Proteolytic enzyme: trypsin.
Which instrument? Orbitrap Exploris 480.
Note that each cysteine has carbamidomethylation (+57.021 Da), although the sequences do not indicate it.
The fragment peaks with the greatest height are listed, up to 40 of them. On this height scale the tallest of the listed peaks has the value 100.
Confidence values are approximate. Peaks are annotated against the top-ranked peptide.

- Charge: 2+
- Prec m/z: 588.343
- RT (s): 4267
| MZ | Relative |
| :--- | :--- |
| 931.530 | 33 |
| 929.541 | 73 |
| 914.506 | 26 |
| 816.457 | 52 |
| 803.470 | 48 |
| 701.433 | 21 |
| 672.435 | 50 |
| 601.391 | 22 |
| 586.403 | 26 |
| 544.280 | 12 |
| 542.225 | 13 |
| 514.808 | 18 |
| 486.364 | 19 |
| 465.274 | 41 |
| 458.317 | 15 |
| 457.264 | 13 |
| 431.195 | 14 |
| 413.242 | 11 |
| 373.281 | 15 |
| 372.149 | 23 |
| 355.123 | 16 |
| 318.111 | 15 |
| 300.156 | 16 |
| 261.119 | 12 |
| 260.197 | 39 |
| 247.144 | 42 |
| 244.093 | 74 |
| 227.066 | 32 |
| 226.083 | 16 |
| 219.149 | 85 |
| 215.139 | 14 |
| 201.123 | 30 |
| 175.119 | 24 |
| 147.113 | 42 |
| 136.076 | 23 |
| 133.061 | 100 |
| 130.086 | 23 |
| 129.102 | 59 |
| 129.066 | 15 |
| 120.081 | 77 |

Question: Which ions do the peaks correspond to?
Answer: 120.081 -> imm. F, 175.119 -> y1+, 219.149 -> a2+, 247.144 -> b2+, 465.274 -> y8++, 514.808 -> y9++, 586.403 -> y5+, 701.433 -> y6+, 816.457 -> y7+, 929.541 -> y8+

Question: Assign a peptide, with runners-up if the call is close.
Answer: FVIDDKGILR
Estimated probability: 99%
Runners-up: none

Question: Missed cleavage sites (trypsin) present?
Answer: n = 1; after K6.